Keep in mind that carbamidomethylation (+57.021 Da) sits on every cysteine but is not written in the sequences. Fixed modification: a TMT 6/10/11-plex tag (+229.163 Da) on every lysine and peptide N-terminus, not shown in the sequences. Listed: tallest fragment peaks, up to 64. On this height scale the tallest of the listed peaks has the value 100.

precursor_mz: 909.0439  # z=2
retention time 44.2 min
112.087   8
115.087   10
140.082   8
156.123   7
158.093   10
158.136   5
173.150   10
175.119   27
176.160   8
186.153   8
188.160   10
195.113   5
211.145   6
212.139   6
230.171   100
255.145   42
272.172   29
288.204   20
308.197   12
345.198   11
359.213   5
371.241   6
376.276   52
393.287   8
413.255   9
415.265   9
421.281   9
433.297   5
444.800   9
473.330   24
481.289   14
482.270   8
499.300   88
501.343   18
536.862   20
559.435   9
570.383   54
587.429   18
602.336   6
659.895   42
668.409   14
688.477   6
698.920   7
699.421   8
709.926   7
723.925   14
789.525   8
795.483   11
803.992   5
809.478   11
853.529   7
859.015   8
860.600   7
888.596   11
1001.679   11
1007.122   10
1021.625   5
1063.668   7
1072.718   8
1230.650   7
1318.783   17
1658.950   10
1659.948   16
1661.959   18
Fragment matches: 175.119 is y1 +R, 272.172 is y2 +P, 371.241 is y3 +V, 499.300 is y4 +Q, 1230.650 is y11, 587.429 is b1 +K, 688.477 is b2 +T, 789.525 is b3 +T, 888.596 is b4 +V, 1001.679 is b5 +L, 1072.718 is b6 +A, 536.862 is b6²⁺, 1318.783 is b8 +MD, 659.895 is b8²⁺, 723.925 is b9²⁺ +Q, 158.093 is y1-NH3, 255.145 is y2-NH3, 481.289 is y4-H2O, 482.270 is y4-NH3, 559.435 is a1, 860.600 is a4, 112.087 is Imm-R-NH3, 230.171 is intact tag
Candidate: KTTVLAMDQVPR (99%)
Mods: only the fixed ones
Precursor mass error: +4.7 ppm
Residues whose order the peaks leave open: M7-D8

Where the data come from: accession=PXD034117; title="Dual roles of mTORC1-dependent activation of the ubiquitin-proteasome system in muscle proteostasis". Organism(s): Mus musculus. Recorded for this sample: material: skeletal muscle. Protease used: trypsin. Data were collected on Q Exactive HF.